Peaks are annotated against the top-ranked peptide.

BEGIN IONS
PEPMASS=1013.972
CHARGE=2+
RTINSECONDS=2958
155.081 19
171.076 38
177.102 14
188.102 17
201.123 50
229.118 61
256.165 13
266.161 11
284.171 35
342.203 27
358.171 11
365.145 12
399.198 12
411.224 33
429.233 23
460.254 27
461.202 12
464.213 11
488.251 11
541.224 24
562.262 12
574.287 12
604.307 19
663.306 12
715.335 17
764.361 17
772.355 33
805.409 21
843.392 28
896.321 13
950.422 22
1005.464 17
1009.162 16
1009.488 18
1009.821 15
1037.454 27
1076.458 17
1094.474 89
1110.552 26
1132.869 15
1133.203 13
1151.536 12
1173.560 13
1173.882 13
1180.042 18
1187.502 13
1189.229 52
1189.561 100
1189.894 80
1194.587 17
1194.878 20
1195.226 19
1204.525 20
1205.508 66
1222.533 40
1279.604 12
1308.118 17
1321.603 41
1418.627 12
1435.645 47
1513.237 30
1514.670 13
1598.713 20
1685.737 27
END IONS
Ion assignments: {"201.123": "a2", "229.118": "b2", "266.161": "y2-H2O", "284.171": "y2", "342.203": "b3", "365.145": "int SYN", "399.198": "y3", "411.224": "b4-H2O", "429.233": "b4", "464.213": "int SYNV", "562.262": "y4", "574.287": "b5-H2O", "663.306": "y5", "764.361": "y6", "805.409": "b7", "950.422": "y8", "1005.464": "prec-NH3++", "1037.454": "y9", "1076.458": "y10-H2O", "1094.474": "y10", "1204.525": "y11-H2O", "1205.508": "y11-NH3", "1222.533": "y11", "1321.603": "y12", "1418.627": "y13-NH3", "1435.645": "y13", "1598.713": "y14", "1685.737": "y15"}
Suggested sequence: DLLSYNVQGSGETTYDHK
Reliability: firm, 99%
Elemental formula: C87H131N23O33
Matched intensity: 49%
Protein match: Apolipoprotein B-100 (APOB, P04114)
Protein positions: 1398-1415
Species: Homo sapiens
Observed mass: 2025.929 Da
Termini: one end was not made by the enzyme
Order taken from the database: D1-L2, G11-E12, H17-K18

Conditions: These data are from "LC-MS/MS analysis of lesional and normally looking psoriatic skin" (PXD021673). The biological material was derived from Homo sapiens. Sample conditions: material: healthy skin; clinical group: healthy volunteer. Peptides were generated by digestion with trypsin. Fragmentation by HCD; spectra measured on Q Exactive.